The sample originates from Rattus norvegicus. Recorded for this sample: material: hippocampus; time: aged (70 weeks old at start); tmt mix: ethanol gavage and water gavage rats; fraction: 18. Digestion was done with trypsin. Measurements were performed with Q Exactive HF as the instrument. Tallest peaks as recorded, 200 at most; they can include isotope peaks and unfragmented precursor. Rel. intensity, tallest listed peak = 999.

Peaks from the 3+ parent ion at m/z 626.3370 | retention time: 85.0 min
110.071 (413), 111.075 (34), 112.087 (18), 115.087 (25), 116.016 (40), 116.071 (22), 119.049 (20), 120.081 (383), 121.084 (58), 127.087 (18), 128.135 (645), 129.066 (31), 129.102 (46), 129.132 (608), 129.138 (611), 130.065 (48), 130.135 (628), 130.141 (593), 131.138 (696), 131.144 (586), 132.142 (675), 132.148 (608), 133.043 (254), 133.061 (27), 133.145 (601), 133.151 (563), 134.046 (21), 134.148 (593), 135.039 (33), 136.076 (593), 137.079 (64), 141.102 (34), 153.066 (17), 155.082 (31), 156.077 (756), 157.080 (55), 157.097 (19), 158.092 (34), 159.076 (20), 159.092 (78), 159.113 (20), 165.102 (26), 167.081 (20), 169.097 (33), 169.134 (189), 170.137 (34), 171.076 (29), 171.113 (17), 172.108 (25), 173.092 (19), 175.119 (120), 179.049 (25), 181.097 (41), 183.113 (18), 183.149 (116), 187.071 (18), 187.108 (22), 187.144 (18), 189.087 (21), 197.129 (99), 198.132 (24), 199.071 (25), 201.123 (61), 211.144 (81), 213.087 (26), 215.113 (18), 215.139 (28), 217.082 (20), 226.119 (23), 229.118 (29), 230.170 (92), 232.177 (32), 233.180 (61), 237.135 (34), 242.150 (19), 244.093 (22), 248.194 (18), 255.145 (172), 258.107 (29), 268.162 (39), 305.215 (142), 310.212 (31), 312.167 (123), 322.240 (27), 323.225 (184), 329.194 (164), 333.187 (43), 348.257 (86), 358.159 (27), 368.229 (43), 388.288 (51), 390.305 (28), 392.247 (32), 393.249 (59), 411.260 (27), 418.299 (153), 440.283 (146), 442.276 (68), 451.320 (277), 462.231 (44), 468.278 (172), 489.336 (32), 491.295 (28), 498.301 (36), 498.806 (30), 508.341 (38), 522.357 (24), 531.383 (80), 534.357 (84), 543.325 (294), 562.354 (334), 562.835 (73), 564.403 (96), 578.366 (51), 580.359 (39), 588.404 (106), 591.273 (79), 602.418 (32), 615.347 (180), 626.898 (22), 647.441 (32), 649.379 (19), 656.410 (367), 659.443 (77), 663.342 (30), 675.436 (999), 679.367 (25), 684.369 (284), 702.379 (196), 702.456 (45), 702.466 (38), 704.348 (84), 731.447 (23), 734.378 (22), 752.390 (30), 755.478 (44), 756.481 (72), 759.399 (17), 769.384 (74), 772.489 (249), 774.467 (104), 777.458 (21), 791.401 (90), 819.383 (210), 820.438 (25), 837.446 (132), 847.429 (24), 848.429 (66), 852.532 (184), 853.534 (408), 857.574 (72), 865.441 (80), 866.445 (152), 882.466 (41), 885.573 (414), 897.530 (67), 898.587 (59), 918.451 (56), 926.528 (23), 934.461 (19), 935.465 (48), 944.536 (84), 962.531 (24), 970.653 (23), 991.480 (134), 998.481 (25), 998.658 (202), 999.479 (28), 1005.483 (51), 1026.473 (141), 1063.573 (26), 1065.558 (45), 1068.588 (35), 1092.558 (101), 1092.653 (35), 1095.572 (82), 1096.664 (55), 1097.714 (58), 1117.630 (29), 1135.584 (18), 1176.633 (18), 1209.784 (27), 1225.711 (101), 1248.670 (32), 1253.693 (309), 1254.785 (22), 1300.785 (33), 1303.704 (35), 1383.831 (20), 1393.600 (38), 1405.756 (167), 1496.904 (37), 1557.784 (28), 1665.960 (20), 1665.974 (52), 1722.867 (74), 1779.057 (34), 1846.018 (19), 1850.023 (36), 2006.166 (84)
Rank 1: [TMTpro]-YFSYC[Carbamidomethyl]PVITIPGR [0.99]
Modifications: a TMTpro tag on the N-terminus and carbamidomethylation on C5; Chemical formula: C82[13C]7H134N18[15N]2O22S; Monoisotopic mass: 1875.9878 Da; Matched intensity: 50%; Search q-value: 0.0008; Protein: RNA helicase (Dhx57, A0A0G2JZH9); Organism: Rattus norvegicus; Precursor neutral mass: 1875.989 Da; Order taken from the database: P11-G12
Assigned peaks:
m/z 112.09: immonium R-NH3
m/z 120.08: immonium F
m/z 121.08: immonium F 13C
m/z 128.14: reporter ion
m/z 129.13: reporter ion
m/z 129.14: reporter ion
m/z 130.14: reporter ion
m/z 130.14: reporter ion
m/z 131.14: reporter ion
m/z 131.14: reporter ion
m/z 132.14: reporter ion
m/z 132.15: reporter ion
m/z 133.04: immonium C(cam)
m/z 133.15: reporter ion
m/z 133.15: reporter ion
m/z 134.15: reporter ion
m/z 136.08: immonium Y
m/z 137.08: immonium Y 13C
m/z 158.09: y1-NH3
m/z 165.10: y3^2
m/z 175.12: y1
m/z 215.11: y2-NH3
m/z 305.22: cleaved tag
m/z 310.21: int PVI
m/z 312.17: y3-NH3
m/z 329.19: y3
m/z 411.26: int PVIT
m/z 440.28: a1
m/z 442.28: y4
m/z 468.28: b1
m/z 543.33: y5
m/z 615.35: b2
m/z 656.41: y6
m/z 684.37: b3-H2O
m/z 702.38: b3
m/z 755.48: y7
m/z 837.45: a4
m/z 847.43: b4-H2O
m/z 852.53: y8
m/z 865.44: b4